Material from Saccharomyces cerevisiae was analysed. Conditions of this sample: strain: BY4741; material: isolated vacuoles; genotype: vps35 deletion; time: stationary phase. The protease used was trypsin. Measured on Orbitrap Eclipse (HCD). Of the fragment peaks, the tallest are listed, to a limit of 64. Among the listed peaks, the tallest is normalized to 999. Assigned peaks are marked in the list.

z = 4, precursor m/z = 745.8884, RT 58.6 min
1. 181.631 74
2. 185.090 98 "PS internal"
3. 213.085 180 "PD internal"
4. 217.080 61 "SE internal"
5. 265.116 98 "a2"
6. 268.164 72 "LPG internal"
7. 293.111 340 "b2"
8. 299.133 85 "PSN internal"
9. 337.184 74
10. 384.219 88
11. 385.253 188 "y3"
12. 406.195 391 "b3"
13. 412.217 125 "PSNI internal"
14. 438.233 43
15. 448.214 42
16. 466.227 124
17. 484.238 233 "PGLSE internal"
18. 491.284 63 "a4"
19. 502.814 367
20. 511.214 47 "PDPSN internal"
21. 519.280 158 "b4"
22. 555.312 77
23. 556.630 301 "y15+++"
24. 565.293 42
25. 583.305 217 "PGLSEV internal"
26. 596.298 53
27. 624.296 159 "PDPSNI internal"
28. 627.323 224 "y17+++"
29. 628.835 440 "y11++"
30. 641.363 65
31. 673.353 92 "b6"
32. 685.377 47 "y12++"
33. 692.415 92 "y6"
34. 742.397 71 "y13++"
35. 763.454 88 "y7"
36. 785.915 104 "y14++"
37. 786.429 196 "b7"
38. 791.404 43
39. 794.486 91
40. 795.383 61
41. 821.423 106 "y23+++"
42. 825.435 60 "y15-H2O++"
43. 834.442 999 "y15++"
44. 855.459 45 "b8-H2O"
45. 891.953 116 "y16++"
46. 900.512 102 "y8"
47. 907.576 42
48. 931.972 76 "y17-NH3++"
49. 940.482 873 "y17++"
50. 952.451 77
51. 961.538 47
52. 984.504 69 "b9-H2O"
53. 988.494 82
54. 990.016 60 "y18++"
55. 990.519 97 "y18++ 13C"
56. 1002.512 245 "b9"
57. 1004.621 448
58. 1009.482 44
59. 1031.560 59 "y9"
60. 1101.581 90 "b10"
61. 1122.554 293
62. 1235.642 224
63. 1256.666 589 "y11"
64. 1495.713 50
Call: YELLPGLSEVPDPSNIPQMHAGHIPLR
Est. probability: 0.99
Formula: C134H210N36O39S
Explained intensity: 75%
Bonds covered: 18 of 26
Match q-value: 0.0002
Measured neutral mass: 2979.524 Da
Peptide ends: one end was not made by the enzyme
Residues whose order the peaks leave open: Y1-E2, P5-G6, S8-E9, P17-Q18, G22-I24, P25-R27